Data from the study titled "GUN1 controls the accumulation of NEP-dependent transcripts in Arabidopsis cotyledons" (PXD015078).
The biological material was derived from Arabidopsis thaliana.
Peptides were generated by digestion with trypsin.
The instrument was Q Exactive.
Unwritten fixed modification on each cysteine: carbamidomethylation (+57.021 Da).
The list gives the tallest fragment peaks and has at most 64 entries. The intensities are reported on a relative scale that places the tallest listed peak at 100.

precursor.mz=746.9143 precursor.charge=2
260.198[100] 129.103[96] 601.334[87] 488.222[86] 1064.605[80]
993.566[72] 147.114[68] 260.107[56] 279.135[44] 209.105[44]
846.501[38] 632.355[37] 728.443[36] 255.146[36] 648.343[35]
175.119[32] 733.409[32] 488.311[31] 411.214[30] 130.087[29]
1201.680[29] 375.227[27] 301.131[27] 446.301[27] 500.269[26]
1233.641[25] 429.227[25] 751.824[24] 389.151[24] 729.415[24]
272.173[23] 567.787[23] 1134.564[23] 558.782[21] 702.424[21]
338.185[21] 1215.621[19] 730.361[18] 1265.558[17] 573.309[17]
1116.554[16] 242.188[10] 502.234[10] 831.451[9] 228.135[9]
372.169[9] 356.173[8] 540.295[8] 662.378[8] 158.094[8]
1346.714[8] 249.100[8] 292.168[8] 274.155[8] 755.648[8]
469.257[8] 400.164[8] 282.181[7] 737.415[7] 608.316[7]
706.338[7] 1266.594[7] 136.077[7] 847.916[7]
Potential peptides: {"KYHAFLASESVIK": 0.99}
Molecular formula: C70H109N17O19
Calculated monoisotopic mass: 1491.8086 Da
Precursor mass error: +3.7 ppm
Share of listed intensity explained: 59%
Backbone bonds with an ion: 10 of 12
Protein's organism: Arabidopsis thaliana
Neutral mass: 1491.814 Da
Order taken from the database: K1-Y2, S8-E9
Matched peaks:
mz,ion
129.103,y1-H2O
130.087,y1-NH3
136.077,imm(Y)
147.114,y1
209.105,internal HA
242.188,y2-H2O
260.198,y2
274.155,b2-H2O
292.168,b2
301.131,internal YH
356.173,internal HAF
372.169,internal YHA
411.214,b3-H2O
429.227,b3
446.301,y4
469.257,internal HAFL
500.269,b4
558.782,b10-H2O(2+)
567.787,b10(2+)
601.334,y11(2+)
608.316,b11-H2O(2+)
662.378,y6
733.409,y7
831.451,b7
846.501,y8
993.566,y9
1064.605,y10
1116.554,b10-H2O
1134.564,b10
1201.680,y11
1215.621,b11-H2O
1233.641,b11
1346.714,b12